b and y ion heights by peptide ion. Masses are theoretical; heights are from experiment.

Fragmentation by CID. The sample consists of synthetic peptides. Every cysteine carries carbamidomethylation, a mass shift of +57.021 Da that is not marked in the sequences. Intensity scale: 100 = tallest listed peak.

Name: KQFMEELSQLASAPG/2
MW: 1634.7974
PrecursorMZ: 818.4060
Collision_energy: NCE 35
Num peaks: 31
244.129 2 y3
257.161 1 b2
331.161 2 y4
402.198 2 y5
404.229 1 b3
497.239 1 b8++
515.282 3 y6
535.270 3 b4
561.268 1 b9++
617.810 5 b10++
643.341 3 y7
653.329 10 b11++
664.312 5 b5
696.845 11 b12++
730.373 5 y8
732.364 70 b13++
780.890 6 b14++
793.355 5 b6
843.457 1 y9
906.439 14 b7
972.500 2 y10
993.471 5 b8
1101.542 1 y11
1121.530 8 b9
1232.583 1 y12
1234.614 9 b10
1305.651 14 b11
1379.651 1 y13
1392.683 11 b12
1463.720 100 b13
1507.710 1 y14

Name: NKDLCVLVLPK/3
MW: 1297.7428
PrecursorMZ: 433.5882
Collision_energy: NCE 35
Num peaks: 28
147.113 3 y1
179.128 1 y3++
179.590 1 b3++
228.663 5 y4++
236.132 1 b4++
243.145 4 b2
244.166 19 y2
285.205 35 y5++
316.147 40 b5++
334.739 17 y6++
357.250 40 y3
358.172 9 b3
365.681 61 b6++
414.754 63 y7++
422.223 66 b7++
456.318 100 y4
471.758 23 b8++
528.299 15 b9++
528.810 15 y9++
569.402 92 y5
592.857 13 y10++
631.287 32 b5
668.471 32 y6
730.355 41 b6
828.501 1 y7
843.439 6 b7
942.508 1 b8
1055.592 1 b9

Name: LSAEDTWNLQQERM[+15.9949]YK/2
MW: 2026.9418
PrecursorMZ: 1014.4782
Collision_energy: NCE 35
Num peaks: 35
310.176 2 y2
401.203 3 b4
457.212 6 y3
516.230 8 b5
556.282 1 y8++
613.303 28 y9++
613.313 28 y4
617.278 3 b6
706.343 6 y10++
742.355 18 y5
756.867 100 y11++
786.376 9 b13++
803.357 6 b7
814.380 33 y12++
859.894 7 b14++
870.414 26 y6
878.902 14 y13++
914.420 27 y14++
917.400 20 b8
941.425 16 b15++
998.472 30 y7
1030.484 12 b9
1111.556 15 y8
1158.543 6 b10
1225.599 30 y9
1286.601 7 b11
1411.679 13 y10
1415.644 12 b12
1512.726 14 y11
1571.745 11 b13
1627.753 7 y12
1718.780 4 b14
1756.796 1 y13
1827.833 1 y14
1881.844 3 b15

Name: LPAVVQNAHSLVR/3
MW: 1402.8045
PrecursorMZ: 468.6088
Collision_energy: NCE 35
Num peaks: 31
175.119 4 y1
194.139 1 y3++
211.144 12 b2
237.655 1 y4++
274.187 2 y2
282.181 6 b3
306.185 4 y5++
341.703 4 y6++
381.250 10 b4
387.271 3 y3
398.725 6 y7++
462.754 6 y8++
474.303 6 y4
480.318 3 b5
509.277 2 b10++
512.288 54 y9++
561.823 51 y10++
565.819 2 b11++
597.341 100 y11++
608.377 7 b6
611.362 7 y5
615.354 2 b12++
645.867 68 y12++
682.399 2 y6
722.420 2 b7
793.457 2 b8
796.442 2 y7
924.501 2 y8
1023.569 1 y9
1122.638 1 y10
1130.632 1 b11

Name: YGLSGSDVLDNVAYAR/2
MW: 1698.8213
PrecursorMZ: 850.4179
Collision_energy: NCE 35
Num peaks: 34
246.156 3 y2
334.176 2 b3
409.219 24 y3
421.208 4 b4
461.243 1 y8++
478.230 3 b5
480.257 35 y4
565.262 2 b6
568.291 1 y10++
579.325 11 y5
611.807 1 y11++
640.318 1 y12++
680.289 12 b7
683.833 11 y13++
693.368 34 y6
740.376 12 y14++
768.886 2 y15++
779.357 16 b8
808.395 69 y7
892.441 11 b9
921.479 100 y8
1007.468 15 b10
1020.547 37 y9
1121.511 4 b11
1135.574 32 y10
1220.579 13 b12
1222.606 21 y11
1279.628 39 y12
1291.616 11 b13
1366.660 25 y13
1454.680 6 b14
1479.744 1 y14
1525.717 4 b15
1536.765 1 y15

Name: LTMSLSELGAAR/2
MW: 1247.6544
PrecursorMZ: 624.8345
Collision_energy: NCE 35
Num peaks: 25
175.119 1 y1
215.139 4 b2
246.156 5 y2
317.193 5 y3
346.180 3 b3
352.190 1 y7++
374.215 23 y4
433.212 16 b4
452.248 4 y9++
487.299 17 y5
517.769 14 y10++
546.296 13 b5
568.292 15 y11++
616.341 100 y6
633.328 6 b6
703.373 41 y7
762.370 8 b7
816.457 10 y8
875.454 10 b8
903.489 18 y9
932.476 3 b9
1003.513 11 b10
1034.530 12 y10
1074.550 8 b11
1135.578 2 y11

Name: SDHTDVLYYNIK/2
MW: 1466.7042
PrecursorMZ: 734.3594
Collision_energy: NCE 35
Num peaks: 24
260.197 3 y2
340.125 7 b3
374.240 9 y3
441.173 9 b4
456.763 1 y7++
537.303 26 y4
547.743 1 b9++
556.200 15 b5
604.765 2 b10++
633.330 100 y10++
655.268 30 b6
661.307 3 b11++
690.843 4 y11++
700.366 38 y5
768.352 27 b7
813.451 47 y6
912.519 26 y7
931.416 22 b8
1027.546 40 y8
1094.479 13 b9
1128.594 45 y9
1208.522 8 b10
1265.652 2 y10
1321.606 12 b11